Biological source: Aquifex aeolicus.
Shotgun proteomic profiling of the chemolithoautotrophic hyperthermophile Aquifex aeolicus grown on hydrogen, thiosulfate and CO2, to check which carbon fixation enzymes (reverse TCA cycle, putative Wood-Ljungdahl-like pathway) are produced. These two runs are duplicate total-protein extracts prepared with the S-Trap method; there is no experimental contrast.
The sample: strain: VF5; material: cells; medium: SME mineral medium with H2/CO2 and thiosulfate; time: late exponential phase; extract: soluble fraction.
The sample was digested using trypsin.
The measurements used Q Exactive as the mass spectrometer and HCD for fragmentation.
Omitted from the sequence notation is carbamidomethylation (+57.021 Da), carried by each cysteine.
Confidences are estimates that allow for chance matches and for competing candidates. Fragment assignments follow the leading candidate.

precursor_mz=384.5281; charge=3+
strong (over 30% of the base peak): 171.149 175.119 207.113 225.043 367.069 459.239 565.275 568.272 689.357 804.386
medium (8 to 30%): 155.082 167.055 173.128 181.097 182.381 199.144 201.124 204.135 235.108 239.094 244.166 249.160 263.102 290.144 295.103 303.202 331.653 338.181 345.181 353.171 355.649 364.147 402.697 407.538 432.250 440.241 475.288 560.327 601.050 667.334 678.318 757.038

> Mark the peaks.
- y5, 689.357
- y5++, 345.181
- y6, 804.386
- y6++, 402.697
- y7++, 459.239
- b2, 235.108
- a2, 207.113

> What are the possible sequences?
AYLDEQREK
Confidence in the match: secure, 99%
Alternatives: none